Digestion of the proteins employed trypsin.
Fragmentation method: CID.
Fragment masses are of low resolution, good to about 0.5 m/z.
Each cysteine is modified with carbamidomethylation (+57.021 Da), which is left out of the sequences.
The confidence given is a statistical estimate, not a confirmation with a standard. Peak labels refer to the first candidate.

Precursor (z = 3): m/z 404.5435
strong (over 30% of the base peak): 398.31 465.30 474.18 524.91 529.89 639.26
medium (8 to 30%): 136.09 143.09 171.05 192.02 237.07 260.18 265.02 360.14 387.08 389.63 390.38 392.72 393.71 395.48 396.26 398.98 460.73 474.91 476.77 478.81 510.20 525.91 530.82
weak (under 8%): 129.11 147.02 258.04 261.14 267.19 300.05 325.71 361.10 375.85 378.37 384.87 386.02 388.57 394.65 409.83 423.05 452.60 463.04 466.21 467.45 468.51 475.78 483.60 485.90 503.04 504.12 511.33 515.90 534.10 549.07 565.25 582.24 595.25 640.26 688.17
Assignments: 524.91: y9^2 | 474.18: y8^2 | 136.09: imm. Y | 237.07: a2 | 260.18: y2 | 265.02: b2 | 476.77: b8^2 | 360.14: y6^2 | 504.12: y4 | 409.83: y7^2 | 147.02: y1
Candidates:
  YTEVSKDELK 99%
Backbone bonds with an ion: 7 of 9 | Precursor neutral mass: 1210.609 Da | Residues whose order the peaks leave open: S5-K6, D7-E8